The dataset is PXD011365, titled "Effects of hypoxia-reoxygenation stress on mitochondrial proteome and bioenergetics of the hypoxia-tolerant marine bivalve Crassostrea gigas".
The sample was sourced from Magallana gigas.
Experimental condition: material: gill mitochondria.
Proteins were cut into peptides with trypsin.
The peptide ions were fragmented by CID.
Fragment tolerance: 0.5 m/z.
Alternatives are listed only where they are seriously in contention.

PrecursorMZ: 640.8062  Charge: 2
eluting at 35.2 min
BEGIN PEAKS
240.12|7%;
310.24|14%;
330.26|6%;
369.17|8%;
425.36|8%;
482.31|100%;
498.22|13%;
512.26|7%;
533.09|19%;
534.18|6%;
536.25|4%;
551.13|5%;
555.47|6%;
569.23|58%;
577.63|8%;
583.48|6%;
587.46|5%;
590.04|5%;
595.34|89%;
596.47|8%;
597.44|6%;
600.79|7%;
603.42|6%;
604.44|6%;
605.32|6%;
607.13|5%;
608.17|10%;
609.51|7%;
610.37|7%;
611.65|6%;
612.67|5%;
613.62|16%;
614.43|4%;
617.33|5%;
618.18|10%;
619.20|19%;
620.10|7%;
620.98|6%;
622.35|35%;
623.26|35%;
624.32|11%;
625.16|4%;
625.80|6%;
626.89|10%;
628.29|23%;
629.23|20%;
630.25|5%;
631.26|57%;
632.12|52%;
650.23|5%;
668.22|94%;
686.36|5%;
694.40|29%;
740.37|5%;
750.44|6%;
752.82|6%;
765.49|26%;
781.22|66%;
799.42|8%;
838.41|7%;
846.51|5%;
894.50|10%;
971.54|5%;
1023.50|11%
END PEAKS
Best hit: EQEEAVIGDYK, 99%
Modifications: none; Theoretical neutral mass: 1279.5932 Da; Mass error: +3.6 ppm; Intensity explained: 39%; Bond coverage: 8 of 10; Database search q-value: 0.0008; Stretches of unproven order: E1-Q2, Y10-K11
Fragment annotation:
310.24  y2 +YK
425.36  y3 +D
482.31  y4 +G
595.34  y5 +I
694.40  y6 +V
765.49  y7 +A
894.50  y8 +E
1023.50  y9 +E
512.26  y9^2+
686.36  b6
799.42  b7 +I
971.54  b9 +GD
240.12  b2-18
369.17  b3-18
498.22  b4-18
569.23  b5-18
838.41  b8-18
596.47  y5 M+1